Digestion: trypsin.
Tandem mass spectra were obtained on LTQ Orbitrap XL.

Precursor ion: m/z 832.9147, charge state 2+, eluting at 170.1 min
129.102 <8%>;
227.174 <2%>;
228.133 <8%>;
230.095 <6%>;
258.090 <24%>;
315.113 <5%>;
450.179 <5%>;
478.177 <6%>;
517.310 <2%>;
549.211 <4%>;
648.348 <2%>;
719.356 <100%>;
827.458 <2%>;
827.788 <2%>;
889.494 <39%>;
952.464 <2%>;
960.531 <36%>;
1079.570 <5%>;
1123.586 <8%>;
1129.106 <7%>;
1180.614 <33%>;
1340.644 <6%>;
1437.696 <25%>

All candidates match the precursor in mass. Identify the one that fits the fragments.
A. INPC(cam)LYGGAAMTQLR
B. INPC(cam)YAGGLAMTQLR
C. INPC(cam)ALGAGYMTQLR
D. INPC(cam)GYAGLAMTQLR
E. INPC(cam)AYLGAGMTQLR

Candidate D. Matches among the b and y ions: 7 for A, 8 for B, 7 for C, 10 for D and 7 for E.

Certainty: 99%
Annotated peaks:
mz,ion
228.133,b2
230.095,internal PC(cam)-CO
258.090,internal PC(cam)
315.113,internal PC(cam)G
478.177,internal PC(cam)GY
517.310,y4
549.211,internal PC(cam)GYA
648.348,y5
719.356,y13²⁺
889.494,y8
960.531,y9
1123.586,y10
1180.614,y11
1340.644,y12
1437.696,y13